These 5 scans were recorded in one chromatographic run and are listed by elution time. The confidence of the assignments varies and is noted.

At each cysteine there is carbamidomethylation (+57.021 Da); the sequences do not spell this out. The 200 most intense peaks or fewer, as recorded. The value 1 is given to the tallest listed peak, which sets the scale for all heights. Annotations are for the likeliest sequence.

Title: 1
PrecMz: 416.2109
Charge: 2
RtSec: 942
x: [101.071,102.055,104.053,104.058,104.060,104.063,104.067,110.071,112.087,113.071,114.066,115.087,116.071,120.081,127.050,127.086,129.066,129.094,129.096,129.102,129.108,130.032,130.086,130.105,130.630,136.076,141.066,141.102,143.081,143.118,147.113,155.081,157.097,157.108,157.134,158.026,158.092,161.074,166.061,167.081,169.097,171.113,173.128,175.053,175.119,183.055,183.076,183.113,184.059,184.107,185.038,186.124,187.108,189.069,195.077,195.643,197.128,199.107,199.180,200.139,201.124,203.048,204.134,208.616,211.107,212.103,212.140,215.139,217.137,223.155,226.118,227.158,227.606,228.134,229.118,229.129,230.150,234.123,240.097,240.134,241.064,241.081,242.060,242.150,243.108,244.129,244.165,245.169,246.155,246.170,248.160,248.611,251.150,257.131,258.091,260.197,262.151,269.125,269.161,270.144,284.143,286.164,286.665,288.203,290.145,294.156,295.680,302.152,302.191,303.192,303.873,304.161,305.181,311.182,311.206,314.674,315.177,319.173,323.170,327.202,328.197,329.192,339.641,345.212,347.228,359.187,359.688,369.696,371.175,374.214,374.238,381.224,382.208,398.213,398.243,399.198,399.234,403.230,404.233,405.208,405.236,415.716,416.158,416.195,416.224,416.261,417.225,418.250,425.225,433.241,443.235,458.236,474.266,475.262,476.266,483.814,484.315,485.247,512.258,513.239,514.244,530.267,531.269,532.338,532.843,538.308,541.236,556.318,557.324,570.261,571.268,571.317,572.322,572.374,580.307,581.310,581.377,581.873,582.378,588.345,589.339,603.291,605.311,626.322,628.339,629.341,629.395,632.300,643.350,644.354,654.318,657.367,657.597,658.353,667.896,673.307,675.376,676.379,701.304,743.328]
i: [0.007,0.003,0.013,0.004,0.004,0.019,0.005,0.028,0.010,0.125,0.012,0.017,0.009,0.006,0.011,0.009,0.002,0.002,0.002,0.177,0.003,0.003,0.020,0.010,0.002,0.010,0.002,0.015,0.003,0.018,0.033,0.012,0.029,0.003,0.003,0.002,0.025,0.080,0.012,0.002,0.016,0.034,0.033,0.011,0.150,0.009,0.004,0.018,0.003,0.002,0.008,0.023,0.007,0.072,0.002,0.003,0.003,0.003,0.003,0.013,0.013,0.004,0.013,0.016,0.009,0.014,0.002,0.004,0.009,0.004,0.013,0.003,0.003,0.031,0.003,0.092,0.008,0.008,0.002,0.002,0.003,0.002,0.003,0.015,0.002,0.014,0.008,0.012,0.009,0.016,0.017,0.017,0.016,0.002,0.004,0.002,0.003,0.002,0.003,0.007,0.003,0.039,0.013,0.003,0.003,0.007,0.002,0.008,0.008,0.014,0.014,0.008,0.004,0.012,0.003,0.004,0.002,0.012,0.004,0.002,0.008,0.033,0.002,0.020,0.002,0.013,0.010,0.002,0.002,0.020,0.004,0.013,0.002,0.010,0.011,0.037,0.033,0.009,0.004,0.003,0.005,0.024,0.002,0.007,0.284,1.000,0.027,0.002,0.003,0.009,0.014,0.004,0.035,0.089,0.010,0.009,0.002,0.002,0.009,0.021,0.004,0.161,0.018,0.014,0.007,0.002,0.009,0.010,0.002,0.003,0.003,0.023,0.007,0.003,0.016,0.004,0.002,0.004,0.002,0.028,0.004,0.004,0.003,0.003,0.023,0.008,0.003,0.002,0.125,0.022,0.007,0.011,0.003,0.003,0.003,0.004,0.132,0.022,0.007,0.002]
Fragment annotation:
  262.151 y2 +RS
  319.173 y3 +G
  208.616 y4++ +P
  530.267 y5 +N
  643.350 y6 +L
  189.069 b2 +GM
  302.152 b3 +L
  570.261 b6 +NPG
  398.213 y4-H2O
  399.198 y4-NH3
  512.258 y5-H2O
  626.322 y6-NH3
  284.143 b3-H2O
  161.074 a2
  269.125 int. NPG
  311.182 int. PGR
  382.208 int. LNPG
  425.225 int. NPGR
  104.053 immonium M
  112.087 immonium R-NH3
  531.269 y5 iso1
  644.354 y6 iso1
Suggested sequence: GMLNPGRS
Conf.: tentative, 60%

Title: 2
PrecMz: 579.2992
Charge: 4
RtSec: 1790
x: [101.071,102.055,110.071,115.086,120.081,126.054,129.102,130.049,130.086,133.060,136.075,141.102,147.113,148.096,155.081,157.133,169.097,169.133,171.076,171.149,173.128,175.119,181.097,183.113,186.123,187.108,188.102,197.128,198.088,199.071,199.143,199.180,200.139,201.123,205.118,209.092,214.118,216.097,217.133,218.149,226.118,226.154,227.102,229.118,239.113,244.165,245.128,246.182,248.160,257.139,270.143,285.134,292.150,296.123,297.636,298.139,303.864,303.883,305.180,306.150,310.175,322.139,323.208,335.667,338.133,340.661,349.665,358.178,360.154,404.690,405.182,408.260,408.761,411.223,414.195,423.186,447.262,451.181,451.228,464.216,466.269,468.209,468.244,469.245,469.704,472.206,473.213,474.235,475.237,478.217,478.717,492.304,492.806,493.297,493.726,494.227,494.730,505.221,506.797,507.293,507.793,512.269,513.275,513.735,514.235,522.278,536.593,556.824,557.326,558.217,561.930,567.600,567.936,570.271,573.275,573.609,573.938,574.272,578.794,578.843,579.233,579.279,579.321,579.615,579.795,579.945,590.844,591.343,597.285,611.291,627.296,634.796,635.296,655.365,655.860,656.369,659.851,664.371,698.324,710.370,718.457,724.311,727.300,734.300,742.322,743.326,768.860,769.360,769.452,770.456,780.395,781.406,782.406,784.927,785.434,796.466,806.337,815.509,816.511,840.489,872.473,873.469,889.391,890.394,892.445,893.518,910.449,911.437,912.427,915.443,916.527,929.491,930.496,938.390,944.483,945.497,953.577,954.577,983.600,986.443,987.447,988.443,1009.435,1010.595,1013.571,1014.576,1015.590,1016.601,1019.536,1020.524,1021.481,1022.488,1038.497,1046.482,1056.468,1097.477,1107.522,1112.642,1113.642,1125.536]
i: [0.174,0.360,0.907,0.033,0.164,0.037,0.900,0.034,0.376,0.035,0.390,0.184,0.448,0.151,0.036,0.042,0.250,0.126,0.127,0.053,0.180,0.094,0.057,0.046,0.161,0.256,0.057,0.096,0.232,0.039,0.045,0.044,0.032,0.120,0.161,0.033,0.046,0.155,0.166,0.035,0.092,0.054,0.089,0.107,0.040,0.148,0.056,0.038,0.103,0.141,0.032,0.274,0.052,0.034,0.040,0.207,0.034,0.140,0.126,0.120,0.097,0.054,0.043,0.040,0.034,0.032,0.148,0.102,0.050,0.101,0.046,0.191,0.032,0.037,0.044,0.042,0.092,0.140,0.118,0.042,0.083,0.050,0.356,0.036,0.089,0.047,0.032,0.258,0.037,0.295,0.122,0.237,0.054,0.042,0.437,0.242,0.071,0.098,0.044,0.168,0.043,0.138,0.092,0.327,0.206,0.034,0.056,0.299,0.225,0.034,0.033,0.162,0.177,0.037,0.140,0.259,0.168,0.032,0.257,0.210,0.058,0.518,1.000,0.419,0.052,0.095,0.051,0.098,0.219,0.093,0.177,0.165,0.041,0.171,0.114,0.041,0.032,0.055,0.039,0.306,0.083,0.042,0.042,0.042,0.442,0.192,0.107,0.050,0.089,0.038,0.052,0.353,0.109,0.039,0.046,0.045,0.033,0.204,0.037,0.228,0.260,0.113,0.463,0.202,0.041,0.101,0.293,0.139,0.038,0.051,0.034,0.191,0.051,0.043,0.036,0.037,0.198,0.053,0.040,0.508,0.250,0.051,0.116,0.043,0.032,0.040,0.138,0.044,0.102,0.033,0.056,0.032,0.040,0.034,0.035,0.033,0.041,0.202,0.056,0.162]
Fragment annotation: no ion series assigned
Suggested sequence: unidentified

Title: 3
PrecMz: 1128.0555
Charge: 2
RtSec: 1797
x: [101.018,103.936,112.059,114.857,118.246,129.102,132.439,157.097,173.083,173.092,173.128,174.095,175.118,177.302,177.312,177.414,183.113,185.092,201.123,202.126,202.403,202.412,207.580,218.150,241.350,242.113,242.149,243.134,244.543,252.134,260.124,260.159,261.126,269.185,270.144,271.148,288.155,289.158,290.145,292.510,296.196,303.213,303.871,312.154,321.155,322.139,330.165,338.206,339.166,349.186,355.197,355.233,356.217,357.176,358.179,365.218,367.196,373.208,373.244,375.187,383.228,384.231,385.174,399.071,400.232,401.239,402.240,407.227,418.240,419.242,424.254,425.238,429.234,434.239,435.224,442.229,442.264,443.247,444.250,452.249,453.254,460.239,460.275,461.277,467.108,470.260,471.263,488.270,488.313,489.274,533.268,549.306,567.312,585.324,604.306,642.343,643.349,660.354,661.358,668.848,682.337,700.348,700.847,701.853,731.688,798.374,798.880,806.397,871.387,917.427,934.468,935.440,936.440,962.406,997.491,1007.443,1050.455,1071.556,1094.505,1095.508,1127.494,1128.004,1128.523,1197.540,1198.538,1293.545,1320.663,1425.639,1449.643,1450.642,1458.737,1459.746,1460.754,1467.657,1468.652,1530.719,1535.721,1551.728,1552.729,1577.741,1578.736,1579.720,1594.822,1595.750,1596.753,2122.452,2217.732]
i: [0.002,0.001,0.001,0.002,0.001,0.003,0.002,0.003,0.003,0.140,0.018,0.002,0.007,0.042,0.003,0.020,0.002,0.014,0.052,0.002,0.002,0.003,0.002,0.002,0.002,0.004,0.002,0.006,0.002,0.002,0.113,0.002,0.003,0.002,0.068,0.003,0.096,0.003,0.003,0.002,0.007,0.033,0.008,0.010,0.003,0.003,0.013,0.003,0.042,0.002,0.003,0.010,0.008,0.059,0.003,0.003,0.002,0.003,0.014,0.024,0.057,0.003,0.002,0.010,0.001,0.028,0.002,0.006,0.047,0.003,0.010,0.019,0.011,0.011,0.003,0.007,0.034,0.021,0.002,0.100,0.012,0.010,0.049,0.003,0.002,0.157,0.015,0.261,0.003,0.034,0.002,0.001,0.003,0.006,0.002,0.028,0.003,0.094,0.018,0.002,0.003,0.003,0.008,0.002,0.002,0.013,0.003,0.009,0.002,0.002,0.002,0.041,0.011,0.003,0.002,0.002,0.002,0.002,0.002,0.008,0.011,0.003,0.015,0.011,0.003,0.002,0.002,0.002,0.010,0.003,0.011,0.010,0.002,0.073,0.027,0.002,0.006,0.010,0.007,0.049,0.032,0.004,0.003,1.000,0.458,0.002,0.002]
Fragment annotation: no ion series assigned
Suggested sequence: none found

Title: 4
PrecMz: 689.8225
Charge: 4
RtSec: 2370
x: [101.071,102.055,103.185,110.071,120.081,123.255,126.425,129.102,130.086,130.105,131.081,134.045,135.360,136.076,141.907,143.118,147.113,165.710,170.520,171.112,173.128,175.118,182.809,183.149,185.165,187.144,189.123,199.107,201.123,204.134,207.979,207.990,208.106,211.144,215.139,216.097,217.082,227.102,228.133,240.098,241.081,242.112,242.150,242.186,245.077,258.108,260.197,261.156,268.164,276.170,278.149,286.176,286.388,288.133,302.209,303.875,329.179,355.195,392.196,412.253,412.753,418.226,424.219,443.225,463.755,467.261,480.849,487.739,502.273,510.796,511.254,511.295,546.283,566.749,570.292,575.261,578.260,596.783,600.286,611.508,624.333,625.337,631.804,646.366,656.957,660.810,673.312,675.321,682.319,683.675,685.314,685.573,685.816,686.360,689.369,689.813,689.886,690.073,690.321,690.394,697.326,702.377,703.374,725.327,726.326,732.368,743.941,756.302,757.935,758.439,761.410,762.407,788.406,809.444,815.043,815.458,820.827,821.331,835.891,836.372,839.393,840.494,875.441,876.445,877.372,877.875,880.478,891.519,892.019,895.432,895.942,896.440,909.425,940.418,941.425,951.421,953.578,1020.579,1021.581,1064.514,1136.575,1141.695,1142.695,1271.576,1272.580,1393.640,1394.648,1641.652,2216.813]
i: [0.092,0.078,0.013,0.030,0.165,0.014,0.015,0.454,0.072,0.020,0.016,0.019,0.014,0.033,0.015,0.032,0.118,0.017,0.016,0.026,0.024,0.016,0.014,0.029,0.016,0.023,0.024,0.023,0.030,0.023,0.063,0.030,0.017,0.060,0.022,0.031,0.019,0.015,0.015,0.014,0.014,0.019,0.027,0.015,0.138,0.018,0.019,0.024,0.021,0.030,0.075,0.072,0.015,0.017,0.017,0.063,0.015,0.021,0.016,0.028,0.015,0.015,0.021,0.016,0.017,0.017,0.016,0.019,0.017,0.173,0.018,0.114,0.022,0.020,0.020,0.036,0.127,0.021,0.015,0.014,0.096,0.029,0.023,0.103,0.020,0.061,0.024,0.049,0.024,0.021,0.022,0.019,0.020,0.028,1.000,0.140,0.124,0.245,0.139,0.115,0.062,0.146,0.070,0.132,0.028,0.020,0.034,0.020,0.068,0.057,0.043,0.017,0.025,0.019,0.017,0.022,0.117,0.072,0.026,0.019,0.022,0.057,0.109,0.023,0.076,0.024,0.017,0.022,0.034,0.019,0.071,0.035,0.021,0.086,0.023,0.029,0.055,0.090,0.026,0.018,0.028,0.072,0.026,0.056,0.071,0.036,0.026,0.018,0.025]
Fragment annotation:
  147.113 y1 +K
  204.134 y2 +G
  261.156 y3 +G
  131.081 y3++
  392.196 y4 +M
  578.260 y6 +GE
  725.327 y7 +F
  940.418 y9 +SQ
  682.319 y13++
  443.225 b4
  575.261 b11++
  631.804 b12++ +I
  1393.640 b13 +M
  697.326 b13++
  129.102 y1-H2O
  130.086 y1-NH3
  673.312 y13-H2O++
  566.749 b11-NH3++
  835.891 b16-H2O++
  685.314 prec-H2O++++
  424.219 int. PPTQ
  511.254 int. PPTQS
  101.071 immonium Q
  102.055 immonium E
  110.071 immonium H
  120.081 immonium F
  130.105 y1-H2O iso1
  726.326 y7 iso1
  941.425 y9 iso1
  1394.648 b13 iso1
Suggested sequence: SNQLFNGHGGHIMPPTQSQFGEMGGK
Conf.: fairly confident, 90%

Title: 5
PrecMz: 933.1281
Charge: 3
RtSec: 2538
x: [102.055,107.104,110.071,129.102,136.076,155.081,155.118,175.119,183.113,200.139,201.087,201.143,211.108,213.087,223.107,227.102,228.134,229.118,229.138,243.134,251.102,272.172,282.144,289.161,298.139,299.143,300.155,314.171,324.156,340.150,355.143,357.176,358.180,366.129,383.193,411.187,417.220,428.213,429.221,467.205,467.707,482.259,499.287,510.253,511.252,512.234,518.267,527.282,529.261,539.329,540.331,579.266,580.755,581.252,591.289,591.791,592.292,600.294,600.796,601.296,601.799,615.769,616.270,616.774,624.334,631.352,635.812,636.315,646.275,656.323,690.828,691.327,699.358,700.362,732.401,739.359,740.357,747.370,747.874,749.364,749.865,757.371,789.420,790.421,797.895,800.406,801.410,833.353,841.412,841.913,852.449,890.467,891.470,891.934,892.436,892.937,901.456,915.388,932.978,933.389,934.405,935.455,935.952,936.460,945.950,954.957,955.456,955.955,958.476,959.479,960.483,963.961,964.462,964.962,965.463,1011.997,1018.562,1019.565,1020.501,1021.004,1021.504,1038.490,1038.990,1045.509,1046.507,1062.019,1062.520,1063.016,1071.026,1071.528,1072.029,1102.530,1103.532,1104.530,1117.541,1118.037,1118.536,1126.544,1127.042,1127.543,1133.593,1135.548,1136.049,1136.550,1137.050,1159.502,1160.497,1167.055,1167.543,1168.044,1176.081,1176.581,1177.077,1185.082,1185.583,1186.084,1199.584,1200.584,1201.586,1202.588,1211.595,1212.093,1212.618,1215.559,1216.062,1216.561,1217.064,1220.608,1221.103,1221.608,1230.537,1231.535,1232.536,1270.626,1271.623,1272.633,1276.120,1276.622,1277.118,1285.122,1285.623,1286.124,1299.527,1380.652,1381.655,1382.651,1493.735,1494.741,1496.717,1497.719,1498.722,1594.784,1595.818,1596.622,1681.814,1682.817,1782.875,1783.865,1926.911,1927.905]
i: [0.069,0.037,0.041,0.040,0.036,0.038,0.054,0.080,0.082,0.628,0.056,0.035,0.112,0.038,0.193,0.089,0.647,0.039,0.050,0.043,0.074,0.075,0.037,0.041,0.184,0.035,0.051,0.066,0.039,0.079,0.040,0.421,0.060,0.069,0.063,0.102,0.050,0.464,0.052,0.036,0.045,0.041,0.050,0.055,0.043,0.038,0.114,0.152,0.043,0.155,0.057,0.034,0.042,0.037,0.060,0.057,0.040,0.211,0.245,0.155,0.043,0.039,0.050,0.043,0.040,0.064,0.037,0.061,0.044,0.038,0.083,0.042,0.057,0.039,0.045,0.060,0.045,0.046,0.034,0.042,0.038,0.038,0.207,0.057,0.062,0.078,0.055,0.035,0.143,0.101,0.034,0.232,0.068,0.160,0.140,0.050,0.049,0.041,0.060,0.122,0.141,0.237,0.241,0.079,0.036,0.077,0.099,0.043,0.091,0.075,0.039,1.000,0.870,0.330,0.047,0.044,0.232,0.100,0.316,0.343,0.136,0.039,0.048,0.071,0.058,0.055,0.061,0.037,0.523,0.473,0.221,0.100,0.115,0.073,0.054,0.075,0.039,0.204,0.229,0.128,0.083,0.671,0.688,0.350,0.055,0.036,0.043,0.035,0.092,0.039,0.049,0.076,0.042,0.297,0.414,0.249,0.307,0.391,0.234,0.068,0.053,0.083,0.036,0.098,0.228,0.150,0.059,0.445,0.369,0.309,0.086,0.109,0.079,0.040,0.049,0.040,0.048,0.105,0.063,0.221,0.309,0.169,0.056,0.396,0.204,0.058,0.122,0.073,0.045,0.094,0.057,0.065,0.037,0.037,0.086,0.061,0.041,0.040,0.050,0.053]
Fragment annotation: no ion series assigned
Suggested sequence: unassigned
Seems to contain ions of: SYDPPCPGHWTPEAPGSGTTCPGLPR (3+), giving y1 175.119, b2 251.102, y2 272.172, b3 366.129, y5 539.329, y6 699.358, y7 800.406, y8 901.456, y9 958.476, y10 1045.509, y11 1102.530, y12 1199.584, y13 1270.626, y15 1496.717

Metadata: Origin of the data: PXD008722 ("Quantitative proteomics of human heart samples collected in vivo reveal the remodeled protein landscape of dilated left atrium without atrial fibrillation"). The sample was obtained from Homo sapiens. Sample details: material: right atrium biopsy; clinical group: mitral valve regurgitation; fraction: 2. The proteins underwent trypsin digestion. Acquisition: HCD on Q Exactive.